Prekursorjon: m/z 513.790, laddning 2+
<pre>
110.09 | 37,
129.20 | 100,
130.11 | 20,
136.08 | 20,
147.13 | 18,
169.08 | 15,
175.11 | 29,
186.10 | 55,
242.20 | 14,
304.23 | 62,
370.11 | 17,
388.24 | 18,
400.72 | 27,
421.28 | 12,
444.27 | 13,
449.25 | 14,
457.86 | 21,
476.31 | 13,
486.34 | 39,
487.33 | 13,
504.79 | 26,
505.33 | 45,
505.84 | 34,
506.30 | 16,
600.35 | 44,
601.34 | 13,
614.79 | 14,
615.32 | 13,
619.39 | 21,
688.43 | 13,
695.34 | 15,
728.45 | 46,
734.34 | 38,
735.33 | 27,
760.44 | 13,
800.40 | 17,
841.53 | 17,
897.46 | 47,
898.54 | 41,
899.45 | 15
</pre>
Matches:
1. GQIKNPVDR, probability 0.99
Mods: none; Chemical formula: C43H75N15O14; Theoretical neutral mass: 1025.5618 Da; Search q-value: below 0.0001; Source protein: LTD domain-containing protein (Nmar_0616, A9A383); Protein positions: 514-522
Fragment assignments: 169.08 -> b2-NH3; 175.11 -> y1; 186.10 -> b2; 421.28 -> y7++; 486.34 -> y4; 487.33 -> y4 isotope; 504.79 -> precursor-H2O++; 600.35 -> y5; 601.34 -> y5 isotope; 728.45 -> y6; 841.53 -> y7

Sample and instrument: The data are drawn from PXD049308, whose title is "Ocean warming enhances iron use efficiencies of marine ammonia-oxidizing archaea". Origin (species): Nitrosopumilus maritimus SCM1. Experimental condition: strain: SCM1; material: whole cells; medium: trace metal clean medium with 1 mM ammonia. The digest was prepared with trypsin. Spectra were acquired on Orbitrap Fusion. Fragment masses are of low resolution, good to about 0.5 m/z.